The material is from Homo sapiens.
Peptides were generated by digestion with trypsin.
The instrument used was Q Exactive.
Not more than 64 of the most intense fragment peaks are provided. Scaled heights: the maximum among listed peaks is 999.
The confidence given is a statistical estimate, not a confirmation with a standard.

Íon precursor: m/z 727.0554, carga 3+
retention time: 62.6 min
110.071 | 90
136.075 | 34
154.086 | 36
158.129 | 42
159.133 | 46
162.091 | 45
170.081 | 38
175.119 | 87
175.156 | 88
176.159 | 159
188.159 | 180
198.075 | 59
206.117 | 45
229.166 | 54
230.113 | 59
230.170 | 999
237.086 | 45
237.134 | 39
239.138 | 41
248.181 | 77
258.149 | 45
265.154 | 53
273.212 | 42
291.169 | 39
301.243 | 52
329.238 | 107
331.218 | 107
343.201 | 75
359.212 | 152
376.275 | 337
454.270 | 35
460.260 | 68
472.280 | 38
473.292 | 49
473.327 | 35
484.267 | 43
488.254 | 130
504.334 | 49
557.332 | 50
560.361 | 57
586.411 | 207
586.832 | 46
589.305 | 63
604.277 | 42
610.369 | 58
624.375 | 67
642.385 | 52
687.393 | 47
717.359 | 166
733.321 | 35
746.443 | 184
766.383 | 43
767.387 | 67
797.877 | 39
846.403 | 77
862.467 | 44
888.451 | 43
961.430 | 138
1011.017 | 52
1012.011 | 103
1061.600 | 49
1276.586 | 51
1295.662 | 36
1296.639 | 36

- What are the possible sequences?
  [+229.1629]-EETQEDK[+229.1629]DC[+57.0215]PIK[+229.1629]
Estimated probability: 99%

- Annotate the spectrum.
  y1	376.275
y3	586.411
y4	746.443
b1	359.212
b2	488.254
b3	589.305
b4	717.359
b5	846.403
b6	961.430
a1	331.218
a2	460.260
tag ion	230.170

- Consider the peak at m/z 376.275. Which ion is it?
  mz=376.275; ion=y1; description=the last residue (K), charge 1+

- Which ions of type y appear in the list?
  y1, y3 and y4.